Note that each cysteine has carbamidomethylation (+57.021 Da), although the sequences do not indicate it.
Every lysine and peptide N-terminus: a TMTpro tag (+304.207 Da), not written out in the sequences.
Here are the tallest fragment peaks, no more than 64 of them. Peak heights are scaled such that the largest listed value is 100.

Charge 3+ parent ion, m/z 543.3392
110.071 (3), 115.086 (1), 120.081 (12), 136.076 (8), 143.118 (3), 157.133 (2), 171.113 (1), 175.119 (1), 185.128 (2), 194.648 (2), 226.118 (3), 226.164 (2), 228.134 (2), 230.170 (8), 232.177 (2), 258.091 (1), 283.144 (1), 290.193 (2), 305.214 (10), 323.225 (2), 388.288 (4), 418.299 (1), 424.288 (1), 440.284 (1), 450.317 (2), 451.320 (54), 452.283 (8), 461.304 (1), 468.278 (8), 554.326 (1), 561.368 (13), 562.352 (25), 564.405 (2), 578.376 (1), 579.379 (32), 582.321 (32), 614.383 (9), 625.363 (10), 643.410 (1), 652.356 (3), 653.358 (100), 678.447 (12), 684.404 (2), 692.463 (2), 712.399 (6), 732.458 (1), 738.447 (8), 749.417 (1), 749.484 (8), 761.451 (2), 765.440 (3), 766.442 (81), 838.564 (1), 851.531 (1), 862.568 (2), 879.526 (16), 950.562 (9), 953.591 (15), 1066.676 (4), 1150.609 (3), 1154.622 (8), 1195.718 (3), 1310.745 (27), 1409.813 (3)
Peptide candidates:
#1 YNALLAVQK 99%
Chemical formula: C63[13C]14H128N14[15N]4O19
Mass error: +0.2 ppm
Matched intensity: 75%
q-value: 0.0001
Organism: Mus musculus
Observed mass: 1626.996 Da
Order not fixed by the main ion series: none
Fragment matches:
  136.076 Imm-Y
  143.118 int(AV-28)
  157.133 int(AL-28)
  171.113 int(AV)
  185.128 int(AL)
  226.164 y1^2
  228.134 int(VQ)
  290.193 y2^2
  305.214 intact tag
  440.284 a1
  451.320 y1
  468.278 b1
  554.326 a2
  561.368 y2-18
  562.352 y2-17
  579.379 y2
  582.321 b2
  625.363 a3
  653.358 b3
  678.447 y3
  732.458 y4-17
  738.447 a4
  749.417 b4-17
  749.484 y4
  766.442 b4
  851.531 a5
  862.568 y5
  879.526 b5
  950.562 b6

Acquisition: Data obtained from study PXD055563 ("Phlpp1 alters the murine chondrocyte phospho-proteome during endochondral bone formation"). The origin of the sample is Mus musculus. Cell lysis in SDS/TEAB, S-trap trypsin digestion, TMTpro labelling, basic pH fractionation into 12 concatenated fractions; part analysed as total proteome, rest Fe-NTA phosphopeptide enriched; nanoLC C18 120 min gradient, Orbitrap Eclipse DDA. Sample details: material: chondrocytes; extract: total protein (unenriched); fraction: 08. Proteins were cut into peptides with trypsin.